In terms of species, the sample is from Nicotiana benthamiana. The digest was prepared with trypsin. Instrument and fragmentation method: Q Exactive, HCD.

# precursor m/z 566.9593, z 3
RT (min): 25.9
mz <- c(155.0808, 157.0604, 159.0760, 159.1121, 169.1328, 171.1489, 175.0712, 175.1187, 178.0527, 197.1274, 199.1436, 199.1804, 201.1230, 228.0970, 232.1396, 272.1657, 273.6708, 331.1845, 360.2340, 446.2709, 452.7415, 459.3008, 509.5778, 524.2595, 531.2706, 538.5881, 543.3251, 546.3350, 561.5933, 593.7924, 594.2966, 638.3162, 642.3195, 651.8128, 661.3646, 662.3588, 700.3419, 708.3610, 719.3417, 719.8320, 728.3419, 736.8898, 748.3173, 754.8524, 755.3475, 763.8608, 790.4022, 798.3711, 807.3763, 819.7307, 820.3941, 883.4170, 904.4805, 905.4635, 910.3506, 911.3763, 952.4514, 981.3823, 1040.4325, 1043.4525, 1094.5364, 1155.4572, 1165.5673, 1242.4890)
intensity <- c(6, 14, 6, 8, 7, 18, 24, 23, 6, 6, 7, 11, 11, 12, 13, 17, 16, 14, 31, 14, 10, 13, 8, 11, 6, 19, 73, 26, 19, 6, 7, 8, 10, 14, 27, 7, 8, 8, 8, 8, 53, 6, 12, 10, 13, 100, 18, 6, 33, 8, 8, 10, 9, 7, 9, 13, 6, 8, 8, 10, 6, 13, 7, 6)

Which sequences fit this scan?
VVTPHADYC[+57.0215]LPGITR 99%

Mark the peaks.
543.3251 y5, 175.1187 y1, 171.1489 a2, 272.1657 y5++, 446.2709 y4, 651.8128 y11++, 1043.4525 b9, 700.3419 y12++, 199.1436 b2, 1165.5673 y10, 1094.5364 y9

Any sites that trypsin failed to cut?
None were missed.